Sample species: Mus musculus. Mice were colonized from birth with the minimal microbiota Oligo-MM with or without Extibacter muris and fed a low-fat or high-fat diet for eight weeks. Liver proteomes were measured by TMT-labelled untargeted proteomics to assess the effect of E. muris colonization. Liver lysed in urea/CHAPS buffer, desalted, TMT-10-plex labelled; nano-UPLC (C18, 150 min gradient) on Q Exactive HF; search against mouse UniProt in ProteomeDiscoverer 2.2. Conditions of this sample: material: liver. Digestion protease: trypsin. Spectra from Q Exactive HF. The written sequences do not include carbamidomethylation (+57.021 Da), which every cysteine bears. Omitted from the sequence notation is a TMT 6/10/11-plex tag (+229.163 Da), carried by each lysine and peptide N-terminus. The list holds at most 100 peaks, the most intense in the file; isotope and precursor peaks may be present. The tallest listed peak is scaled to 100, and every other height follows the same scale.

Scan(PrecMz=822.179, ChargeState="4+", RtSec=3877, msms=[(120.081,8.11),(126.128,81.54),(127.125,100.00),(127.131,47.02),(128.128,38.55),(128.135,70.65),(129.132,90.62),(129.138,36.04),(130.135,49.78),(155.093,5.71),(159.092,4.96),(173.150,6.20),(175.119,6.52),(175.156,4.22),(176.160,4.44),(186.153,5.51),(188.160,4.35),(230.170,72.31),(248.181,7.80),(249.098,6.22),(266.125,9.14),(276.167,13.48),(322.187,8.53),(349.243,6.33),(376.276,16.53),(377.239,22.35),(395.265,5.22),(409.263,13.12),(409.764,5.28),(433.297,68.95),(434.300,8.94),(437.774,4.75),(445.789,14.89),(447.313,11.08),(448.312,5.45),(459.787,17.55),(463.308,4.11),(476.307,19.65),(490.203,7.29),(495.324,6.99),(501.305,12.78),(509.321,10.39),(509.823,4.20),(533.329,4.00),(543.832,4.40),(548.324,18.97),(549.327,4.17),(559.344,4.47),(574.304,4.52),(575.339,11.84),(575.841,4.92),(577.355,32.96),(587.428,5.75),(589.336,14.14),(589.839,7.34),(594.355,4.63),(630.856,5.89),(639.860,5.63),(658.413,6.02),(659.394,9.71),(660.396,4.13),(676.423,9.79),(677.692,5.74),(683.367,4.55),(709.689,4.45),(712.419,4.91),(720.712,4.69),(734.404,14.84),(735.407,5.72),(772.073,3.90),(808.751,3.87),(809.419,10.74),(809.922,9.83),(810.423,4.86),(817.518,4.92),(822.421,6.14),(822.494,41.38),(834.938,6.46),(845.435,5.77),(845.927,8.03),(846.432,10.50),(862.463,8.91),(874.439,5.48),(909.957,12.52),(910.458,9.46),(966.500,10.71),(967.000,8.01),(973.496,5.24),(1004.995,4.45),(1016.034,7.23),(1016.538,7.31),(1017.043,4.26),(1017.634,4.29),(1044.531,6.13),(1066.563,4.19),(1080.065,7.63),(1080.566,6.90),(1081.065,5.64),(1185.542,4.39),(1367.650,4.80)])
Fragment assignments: 120.081 -> imm(F), 126.128 -> reporter, 127.125 -> reporter, 127.131 -> reporter, 128.128 -> reporter, 128.135 -> reporter, 129.132 -> reporter, 129.138 -> reporter, 130.135 -> reporter, 159.092 -> imm(W), 230.170 -> whole tag, 376.276 -> y_1, 409.263 -> b_3^2, 409.764 -> b_3^2 iso1, 433.297 -> y_2, 434.300 -> y_2 iso1, 459.787 -> b_4^2, 509.321 -> b_5^2, 509.823 -> b_5^2 iso1, 548.324 -> y_3, 549.327 -> y_3 iso1, 587.428 -> b_1, 589.336 -> b_6^2, 589.839 -> b_6^2 iso1, 630.856 -> b_7-H2O^2, 639.860 -> b_7^2, 734.404 -> y_4, 735.407 -> y_4 iso1, 808.751 -> b_17^3, 817.518 -> b_3, 845.435 -> y_5-NH3, 845.927 -> b_10^2, 846.432 -> b_10^2 iso1, 862.463 -> y_5, 874.439 -> b_11^2, 909.957 -> b_12^2, 910.458 -> b_12^2 iso1, 966.500 -> b_13^2, 967.000 -> b_13^2 iso1, 973.496 -> y_6-NH3, 1016.034 -> b_14^2, 1016.538 -> b_14^2 iso1, 1017.043 -> b_14^2 iso2, 1017.634 -> b_5, 1080.065 -> b_15^2, 1080.566 -> b_15^2 iso1, 1081.065 -> b_15^2 iso2
Leading candidate: KTETVCTFQDGALVQHQQWDGK and a sodium ion in place of a proton (+21.982 Da), position not fixed by the fragments - 0.90
Protein match: Fatty acid-binding protein 5 (Fabp5, Q05816)
Position in protein: 82-103
Protein's organism: Mus musculus